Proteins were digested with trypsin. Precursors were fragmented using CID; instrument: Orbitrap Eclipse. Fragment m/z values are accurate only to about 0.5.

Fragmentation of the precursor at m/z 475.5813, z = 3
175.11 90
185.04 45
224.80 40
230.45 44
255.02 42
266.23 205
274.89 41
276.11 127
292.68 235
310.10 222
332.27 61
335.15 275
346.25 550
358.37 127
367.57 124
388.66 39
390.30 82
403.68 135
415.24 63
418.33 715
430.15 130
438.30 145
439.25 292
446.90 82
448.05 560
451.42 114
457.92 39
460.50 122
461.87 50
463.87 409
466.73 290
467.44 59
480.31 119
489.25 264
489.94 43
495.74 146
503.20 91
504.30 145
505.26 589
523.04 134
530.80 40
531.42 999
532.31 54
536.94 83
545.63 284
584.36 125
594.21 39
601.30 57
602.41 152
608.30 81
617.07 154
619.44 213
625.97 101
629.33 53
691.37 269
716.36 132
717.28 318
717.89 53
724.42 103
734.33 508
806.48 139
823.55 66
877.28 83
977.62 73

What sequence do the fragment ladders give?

With m/z 475.5813 and charge 3+, the precursor has a neutral mass of 1423.722 Da.

y ions, from the C-terminus, starting at water plus a proton (19.018):
y1 175.11: +156.09 = R
y2 335.15: +160.04 = C(+57.02)
y4 505.26: +170.11 = perhaps A + V, or G + L/I (order unknown)
y5 619.44: +114.18 = N
y6 734.33: +114.89 = D
End of the y ladder to MH+: 690.40 = an unread stretch

b series from the N-terminal end, starting value H+ (1.007):
b1 418.33: +417.32 = L/I with the terminal +304.21
b2 531.42: +113.09 = L/I
b3 691.37: +159.95 = C(+57.02)
b4 806.48: +115.11 = D
b6 977.62: +171.14 = perhaps G + N (order unknown)
Step from the final b ion to the whole peptide (MH+ - H2O): 429.10 = an unread stretch

Given the precursor mass, the b ion at 977.62 and the y ion at 505.26 break bonds that are 57.14 apart: G
Given the precursor mass, the b ion at 977.62 and the y ion at 335.15 break bonds that are 112.97 apart: L/I

The sequence assigned to this spectrum is [+304.2071]-LLC[+57.0215]DNGLC[+57.0215]R, and its computed mass is 1423.724 Da. Note that the steps do not separate L from I.

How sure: 99%
Ion assignments: 175.11 is y1; 224.80 is y3++; 310.10 is y5++; 335.15 is y2; 346.25 is b3++; 367.57 is y6++; 390.30 is a1; 403.68 is b4++; 418.33 is b1; 448.05 is y7++ or y3; 480.31 is b6-H2O++; 489.25 is b6++; 504.30 is y8++; 505.26 is y4; 531.42 is b2; 532.31 is b2 isotope; 536.94 is b7-H2O++; 619.44 is y5; 625.97 is b8++; 691.37 is b3; 716.36 is y6-H2O; 717.28 is y6-NH3; 734.33 is y6; 806.48 is b4; 977.62 is b6